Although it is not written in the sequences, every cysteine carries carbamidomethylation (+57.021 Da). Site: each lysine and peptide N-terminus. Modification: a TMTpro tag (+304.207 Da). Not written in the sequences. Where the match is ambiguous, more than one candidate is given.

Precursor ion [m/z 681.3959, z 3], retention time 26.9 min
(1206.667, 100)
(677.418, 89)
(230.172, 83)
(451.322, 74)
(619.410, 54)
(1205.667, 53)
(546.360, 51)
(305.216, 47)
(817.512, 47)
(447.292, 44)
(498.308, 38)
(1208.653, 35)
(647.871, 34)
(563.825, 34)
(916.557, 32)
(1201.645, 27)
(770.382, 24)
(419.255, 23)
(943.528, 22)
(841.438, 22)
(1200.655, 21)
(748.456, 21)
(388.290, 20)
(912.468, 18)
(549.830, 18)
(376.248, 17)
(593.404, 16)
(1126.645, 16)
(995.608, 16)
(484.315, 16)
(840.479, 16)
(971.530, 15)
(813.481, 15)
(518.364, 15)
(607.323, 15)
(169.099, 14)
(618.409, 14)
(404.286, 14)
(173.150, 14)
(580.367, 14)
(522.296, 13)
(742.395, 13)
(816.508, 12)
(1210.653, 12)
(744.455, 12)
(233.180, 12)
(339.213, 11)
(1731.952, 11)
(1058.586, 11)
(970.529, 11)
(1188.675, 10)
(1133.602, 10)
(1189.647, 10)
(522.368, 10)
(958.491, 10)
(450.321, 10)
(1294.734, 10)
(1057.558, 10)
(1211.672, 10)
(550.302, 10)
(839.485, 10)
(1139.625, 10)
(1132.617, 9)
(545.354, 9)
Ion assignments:
ion	m/z
y1 +K	451.32
y2 +E	580.37
y3 +P	677.42
y3++	339.21
y4 +A	748.46
y6 +PA	916.56
b3 +KEE	995.61
b3++	498.31
b4 +M	1126.65
b4++	563.83
b6 +PA	1294.73
b6++	647.87
b5-NH3	1206.67
cleaved tag	305.22
Peptide call: KEEMPAAPEK
P(correct): 0.90
Modified residues: only the fixed ones
Chemical formula: C72[13C]21H155N15[15N]6O26S
Precursor mass error: -2.0 ppm
Explained intensity: 35%
Cleavages seen: 6 of 9
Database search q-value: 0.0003
From protein: Neurofilament heavy polypeptide (Nefh, P19246)
Neutral mass: 2041.166 Da

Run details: Sample organism: Mus musculus. Sample conditions: material: medial prefrontal cortex. Digest: trypsin. Note that the instrument was Orbitrap Fusion Lumos.